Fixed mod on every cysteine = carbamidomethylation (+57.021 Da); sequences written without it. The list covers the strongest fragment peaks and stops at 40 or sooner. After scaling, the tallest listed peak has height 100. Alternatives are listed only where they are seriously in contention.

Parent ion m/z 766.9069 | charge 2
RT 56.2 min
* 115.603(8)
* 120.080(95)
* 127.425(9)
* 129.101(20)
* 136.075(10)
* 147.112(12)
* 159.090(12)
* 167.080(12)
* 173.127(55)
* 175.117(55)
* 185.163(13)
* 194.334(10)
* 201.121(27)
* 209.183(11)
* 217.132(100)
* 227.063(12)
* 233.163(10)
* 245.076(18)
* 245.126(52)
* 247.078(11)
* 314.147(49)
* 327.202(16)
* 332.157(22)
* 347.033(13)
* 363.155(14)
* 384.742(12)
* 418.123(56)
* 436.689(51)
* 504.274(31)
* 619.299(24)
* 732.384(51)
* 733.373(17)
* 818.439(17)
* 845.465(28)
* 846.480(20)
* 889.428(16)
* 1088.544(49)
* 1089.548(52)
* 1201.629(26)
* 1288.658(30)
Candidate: PFSLNELLDELSR
Confidence in the match: 90%
Modifications: none; Monoisotopic mass: 1531.7882 Da; Error: +7.2 ppm; Intensity explained: 68%; Cleavages seen: 8 of 12; Source protein: Condensin-2 complex subunit G2 (NCAPG2, Q86XI2); Order not fixed by the main ion series: P1-F2, N5-E6, E10-S12
Annotation: y1 (175.117), y4 (504.274), y5 (619.299), y6 (732.384), y7 (845.465), y9 (1088.544), y10 (1201.629), y11 (1288.658), b2 (245.126), b3 (332.157), b3-H2O (314.147), a2 (217.132), internal-SL-CO (173.127), internal-SL (201.121), internal-DE-H2O (227.063), internal-DE (245.076), Imm-F (120.080), y9+i (1089.548)

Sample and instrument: The sample was prepared from Homo sapiens. Fragmentation was done with HCD.